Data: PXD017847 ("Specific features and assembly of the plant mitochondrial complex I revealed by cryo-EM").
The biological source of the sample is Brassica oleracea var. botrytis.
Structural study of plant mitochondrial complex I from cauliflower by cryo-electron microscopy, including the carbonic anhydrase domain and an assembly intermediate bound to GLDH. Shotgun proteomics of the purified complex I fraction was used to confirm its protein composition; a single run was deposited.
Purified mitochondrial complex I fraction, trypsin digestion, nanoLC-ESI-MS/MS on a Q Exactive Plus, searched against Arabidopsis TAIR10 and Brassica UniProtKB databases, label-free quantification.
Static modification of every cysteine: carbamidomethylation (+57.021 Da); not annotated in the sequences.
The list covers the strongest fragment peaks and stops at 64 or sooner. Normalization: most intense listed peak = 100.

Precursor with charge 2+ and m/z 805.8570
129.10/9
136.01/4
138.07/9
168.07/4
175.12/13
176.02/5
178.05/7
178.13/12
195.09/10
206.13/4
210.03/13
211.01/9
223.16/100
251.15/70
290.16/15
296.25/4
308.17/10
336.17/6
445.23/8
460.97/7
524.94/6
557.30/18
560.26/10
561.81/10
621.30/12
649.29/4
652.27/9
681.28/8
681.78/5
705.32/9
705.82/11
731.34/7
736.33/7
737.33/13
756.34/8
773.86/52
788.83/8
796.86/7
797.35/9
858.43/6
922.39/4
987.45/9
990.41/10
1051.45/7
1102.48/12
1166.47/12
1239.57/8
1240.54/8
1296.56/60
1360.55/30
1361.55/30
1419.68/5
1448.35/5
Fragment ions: 175.12 -> y1, 621.30 -> y5, 736.33 -> y6, 1051.45 -> y8, 1166.47 -> y9, 652.27 -> y10^2, 1360.55 -> y11, 737.33 -> y12^2, 251.15 -> b2, 308.17 -> b3, 445.23 -> b4, 560.26 -> b5, 990.41 -> b8, 557.30 -> y5-CH4SO, 987.45 -> y8-CH4SO, 1102.48 -> y9-CH4SO, 1296.56 -> y11-CH4SO, 705.32 -> y12-CH4SO^2, 290.16 -> b3-H2O, 223.16 -> a2, 773.86 -> prec-CH4SO^2, 797.35 -> prec-NH3^2, 195.09 -> int(GH), 705.82 -> y12-CH4SO^2 iso1, 1361.55 -> y11 iso1
Best match: HIGHDEWDVAM(+15.99)ER, 99%
Mods: oxidation on M11
Chemical formula: C68H99N21O23S
Calculated mass: 1609.6943 Da